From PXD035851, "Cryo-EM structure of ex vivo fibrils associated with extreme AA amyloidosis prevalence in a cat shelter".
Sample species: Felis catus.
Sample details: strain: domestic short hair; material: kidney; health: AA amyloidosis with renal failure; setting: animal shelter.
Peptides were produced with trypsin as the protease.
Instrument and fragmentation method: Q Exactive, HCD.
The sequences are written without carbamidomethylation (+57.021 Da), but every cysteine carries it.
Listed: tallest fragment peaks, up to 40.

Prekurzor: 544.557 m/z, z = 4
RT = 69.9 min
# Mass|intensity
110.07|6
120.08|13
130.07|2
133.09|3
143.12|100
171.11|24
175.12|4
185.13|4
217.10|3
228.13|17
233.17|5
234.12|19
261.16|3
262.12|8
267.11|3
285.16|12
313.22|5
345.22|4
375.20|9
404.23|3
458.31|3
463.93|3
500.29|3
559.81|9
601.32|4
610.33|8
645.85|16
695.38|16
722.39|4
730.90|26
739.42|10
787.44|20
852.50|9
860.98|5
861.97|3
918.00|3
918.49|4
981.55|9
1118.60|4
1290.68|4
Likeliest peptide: GLGINFLAVATHELGHSLGLR
Match confidence: 0.99
PTMs: none | Molecular formula: C98H159N29O27 | Calculated mass: 2174.1960 Da | Cleavages seen: 16 of 20 | Residues the ladder does not order: G1-L2, G15-S17, G19-L20
Marked peaks:
143.12  a2
730.90  y14^2+
171.11  b2
787.44  y15^2+
234.12  internal NF-CO
228.13  b3
645.85  y12^2+
695.38  y13^2+
120.08  F immonium
285.16  internal GIN
739.42  y7
375.20  internal INF
559.81  y10^2+
981.55  y9
852.50  y8
262.12  internal NF
610.33  y11^2+
110.07  H immonium
233.17  internal FL-CO
860.98  y16^2+
175.12  y1
601.32  y11-H2O^2+
185.13  internal LA
918.49  y17^2+ iso1
345.22  y3
722.39  y7-NH3
1118.60  y10
1290.68  y12
918.00  y17^2+
267.11  internal HE
261.16  internal FL
458.31  y4
463.93  y13^3+